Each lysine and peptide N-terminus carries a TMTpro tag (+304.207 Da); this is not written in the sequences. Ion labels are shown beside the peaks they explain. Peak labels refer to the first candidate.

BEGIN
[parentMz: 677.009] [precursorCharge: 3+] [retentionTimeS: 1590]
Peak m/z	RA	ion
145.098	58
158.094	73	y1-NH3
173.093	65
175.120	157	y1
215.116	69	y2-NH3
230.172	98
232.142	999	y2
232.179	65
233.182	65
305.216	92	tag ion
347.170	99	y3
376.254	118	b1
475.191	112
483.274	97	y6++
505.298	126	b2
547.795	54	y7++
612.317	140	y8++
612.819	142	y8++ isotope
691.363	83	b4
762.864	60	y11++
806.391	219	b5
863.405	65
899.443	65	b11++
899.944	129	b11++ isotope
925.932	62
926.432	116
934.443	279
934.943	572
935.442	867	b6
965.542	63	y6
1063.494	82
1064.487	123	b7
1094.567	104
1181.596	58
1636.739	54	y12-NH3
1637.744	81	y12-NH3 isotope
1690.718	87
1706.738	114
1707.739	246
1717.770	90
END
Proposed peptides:
1) AEGEDEEGKEDGR: secure, 99%
Molecular formula: C70[13C]14H135N19[15N]4O34
Explained intensity: 63%
Bond coverage: 9 of 12
Protein match: A kinase (PRKA) anchor protein 8-like (Akap8l, Q5RL57)
Residues: 329-341
Organism: Mus musculus
Measured neutral mass: 2028.005 Da
Order not shown by the fragments: G3-E4, G8-E10

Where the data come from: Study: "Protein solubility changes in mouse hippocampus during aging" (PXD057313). The sample material stems from Mus musculus. Sample conditions: run type: fraction series; material: hippocampus; fraction: 9. For digestion, trypsin was used. Spectra were acquired by HCD fragmentation; the instrument was Orbitrap Exploris 480.